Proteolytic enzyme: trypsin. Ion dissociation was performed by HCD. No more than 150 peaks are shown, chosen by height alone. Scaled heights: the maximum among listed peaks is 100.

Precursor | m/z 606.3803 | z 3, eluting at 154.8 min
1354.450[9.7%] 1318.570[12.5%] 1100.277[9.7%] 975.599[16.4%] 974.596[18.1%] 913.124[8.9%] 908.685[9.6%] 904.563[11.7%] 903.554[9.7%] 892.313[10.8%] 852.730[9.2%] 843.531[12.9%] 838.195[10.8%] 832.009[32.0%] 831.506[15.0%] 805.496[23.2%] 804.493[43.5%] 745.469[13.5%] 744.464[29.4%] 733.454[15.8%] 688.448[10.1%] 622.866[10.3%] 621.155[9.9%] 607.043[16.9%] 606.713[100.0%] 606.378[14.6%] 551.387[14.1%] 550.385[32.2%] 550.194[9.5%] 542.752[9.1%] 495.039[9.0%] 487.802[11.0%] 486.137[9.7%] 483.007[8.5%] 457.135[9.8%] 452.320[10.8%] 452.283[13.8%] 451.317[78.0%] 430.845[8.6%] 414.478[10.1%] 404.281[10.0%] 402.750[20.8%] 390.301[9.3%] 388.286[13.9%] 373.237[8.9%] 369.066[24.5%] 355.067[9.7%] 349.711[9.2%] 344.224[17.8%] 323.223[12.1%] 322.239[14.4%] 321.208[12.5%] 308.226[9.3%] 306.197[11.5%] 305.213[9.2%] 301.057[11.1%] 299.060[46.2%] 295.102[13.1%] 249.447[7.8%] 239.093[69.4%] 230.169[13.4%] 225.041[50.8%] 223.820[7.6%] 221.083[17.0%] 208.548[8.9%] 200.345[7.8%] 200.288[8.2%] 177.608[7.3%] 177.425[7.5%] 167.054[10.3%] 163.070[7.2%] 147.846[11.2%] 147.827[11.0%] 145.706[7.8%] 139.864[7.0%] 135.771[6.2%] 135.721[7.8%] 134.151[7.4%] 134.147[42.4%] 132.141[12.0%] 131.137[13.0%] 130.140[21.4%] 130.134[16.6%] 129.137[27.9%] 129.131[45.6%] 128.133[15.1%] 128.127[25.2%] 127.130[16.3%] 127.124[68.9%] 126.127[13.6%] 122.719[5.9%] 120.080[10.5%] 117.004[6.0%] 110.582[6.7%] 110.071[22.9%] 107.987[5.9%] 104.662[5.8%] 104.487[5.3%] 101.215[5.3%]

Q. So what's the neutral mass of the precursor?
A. It is 1816.119 Da, since (m/z − 1.00728) × 3 gives that value.

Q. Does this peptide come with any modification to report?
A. Yes, this peptide carries a TMTpro tag on the N-terminus and a TMTpro tag on K12.

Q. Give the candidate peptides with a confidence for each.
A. (tmtpro)-VLCLAVAVGHVK(tmtpro)
Confidence in the match: near certain

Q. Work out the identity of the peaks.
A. 451.317 y1 | 127.124 tag reporter | 129.131 tag reporter | 804.493 b5 | 134.147 tag reporter | 550.385 y2 | 744.464 y4 | 129.137 tag reporter | 128.127 tag reporter | 805.496 b5 13C | 110.071 Imm-H | 130.140 tag reporter | 974.596 b7 | 344.224 y3 2+ | 130.134 tag reporter | 975.599 b7 13C | 127.130 tag reporter | 733.454 b4 | 128.133 tag reporter | 606.378 parent 3+ | 551.387 y2 13C | 126.127 tag reporter | 745.469 y4 13C | 131.137 tag reporter | 843.531 y5 | 132.141 tag reporter | 452.320 y1 13C | 404.281 b1 | 903.554 b6 | 305.213 whole tag | 134.151 tag reporter

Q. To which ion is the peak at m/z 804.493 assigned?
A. m/z 804.493 is labelled b5, which refers to the first 5 residues (VLCLA), charge 1+.

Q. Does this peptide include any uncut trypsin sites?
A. No, none.

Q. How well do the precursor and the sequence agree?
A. The calculated value is m/z 606.3824, and the resulting error is -3.5 ppm.